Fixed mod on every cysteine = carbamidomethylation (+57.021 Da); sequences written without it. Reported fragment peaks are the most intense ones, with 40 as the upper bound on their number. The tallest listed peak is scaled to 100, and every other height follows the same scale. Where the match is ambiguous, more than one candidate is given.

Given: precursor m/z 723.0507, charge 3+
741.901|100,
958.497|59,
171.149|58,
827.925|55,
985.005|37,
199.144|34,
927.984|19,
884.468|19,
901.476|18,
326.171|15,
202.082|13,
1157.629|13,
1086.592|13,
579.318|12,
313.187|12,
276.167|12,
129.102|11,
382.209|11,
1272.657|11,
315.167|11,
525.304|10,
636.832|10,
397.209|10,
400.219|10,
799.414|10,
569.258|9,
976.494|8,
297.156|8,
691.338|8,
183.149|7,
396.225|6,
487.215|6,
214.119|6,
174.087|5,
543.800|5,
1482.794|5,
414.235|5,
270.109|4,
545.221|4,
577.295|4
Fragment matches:
y(2)	276.167
y(5)	577.295
y(6)	691.338
y(8)	901.476
y(9)	958.497
y(10)	1086.592
y(10)++	543.800
y(11)	1157.629
y(11)++	579.318
y(12)	1272.657
y(12)++	636.832
y(14)	1482.794
y(14)++	741.901
y(15)++	799.414
y(16)++	827.925
y(17)++	884.468
y(18)++	927.984
y(19)++	985.005
b(2)	199.144
b(3)	313.187
b(4)	400.219
y(19)-NH3++	976.494
b(4)-H2O	382.209
a(2)	171.149
int NS-CO	174.087
int NS	202.082
int VN	214.119
int GDP	270.109
int NSL-H2O	297.156
int NSL	315.167
int DPI	326.171
int PINA	396.225
int PIDA	397.209
int VNSL	414.235
int PIDAK	525.304
Proposed peptide: VVNSLGDPIDAKGPINATETR
Reliability: secure, 99%
Theoretical neutral mass: 2166.1281 Da
Error: +1.0 ppm
Bonds covered: 14 of 20
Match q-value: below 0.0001
Order not fixed by the main ion series: P8-I9, P14-I15, A17-E19, T20-R21

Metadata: Organisms in this study: Sulfurospirillum multivorans and Sulfurospirillum cavolei NBRC 109482. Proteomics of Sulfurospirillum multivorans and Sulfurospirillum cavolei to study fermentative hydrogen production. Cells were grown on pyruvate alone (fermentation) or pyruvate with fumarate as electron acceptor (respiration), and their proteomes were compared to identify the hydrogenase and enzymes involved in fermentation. Experimental condition: material: cells; extract: crude extract, short SDS gel cleanup. Cleaved with trypsin. Acquired on Orbitrap Fusion with HCD.